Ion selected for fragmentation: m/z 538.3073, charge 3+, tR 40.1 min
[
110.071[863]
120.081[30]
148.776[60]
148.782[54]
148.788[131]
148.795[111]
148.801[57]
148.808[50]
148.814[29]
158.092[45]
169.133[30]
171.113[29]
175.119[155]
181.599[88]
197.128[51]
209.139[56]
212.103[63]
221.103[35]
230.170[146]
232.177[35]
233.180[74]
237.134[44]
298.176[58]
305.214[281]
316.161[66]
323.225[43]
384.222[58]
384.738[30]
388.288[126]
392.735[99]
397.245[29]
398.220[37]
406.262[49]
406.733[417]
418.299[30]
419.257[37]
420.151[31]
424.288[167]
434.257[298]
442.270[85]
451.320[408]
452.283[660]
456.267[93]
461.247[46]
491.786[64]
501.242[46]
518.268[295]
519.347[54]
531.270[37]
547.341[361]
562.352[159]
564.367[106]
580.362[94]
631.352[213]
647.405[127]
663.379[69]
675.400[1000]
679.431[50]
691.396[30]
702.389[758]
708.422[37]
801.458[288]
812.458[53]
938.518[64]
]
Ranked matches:
1) [+304.2071]-ELQHVALGGAGTR | 99%
PTMs: a TMTpro tag on the N-terminus
Theoretical neutral mass: 1611.9017 Da
Precursor mass error: -1.0 ppm
Share of listed intensity explained: 62%
Bond coverage: 9 of 12
Observed mass: 1611.900 Da
Peak labels: 110.071 imm H; 158.092 y1-NH3; 171.113 internal VA; 175.119 y1; 209.139 internal HV-CO; 237.134 internal HV; 305.214 cleaved tag; 316.161 y3-NH3; 398.220 b4-NH3++; 406.262 a1; 406.733 b4++; 434.257 b1; 456.267 b5++; 461.247 y5; 491.786 b6++; 501.242 y6-NH3; 518.268 y6; 519.347 a2; 547.341 b2; 631.352 y7; 647.405 a3; 675.400 b3; 702.389 y8; 801.458 y9; 812.458 b4; 938.518 y10

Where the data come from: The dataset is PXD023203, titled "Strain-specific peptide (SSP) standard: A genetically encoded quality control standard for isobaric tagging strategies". Taxonomy: Mus musculus. Recorded for this sample: material: liver; mixed channels: liver from 8 mouse strains (129S1/SvImJ, A/J, C57BL/6J, CAST/EiJ, NOD/ShiLtJ, NZO/HlLtJ, PWK/PhJ, WSB/EiJ). Proteolysis: trypsin. The instrument in this experiment was Orbitrap Eclipse; ions were fragmented by HCD.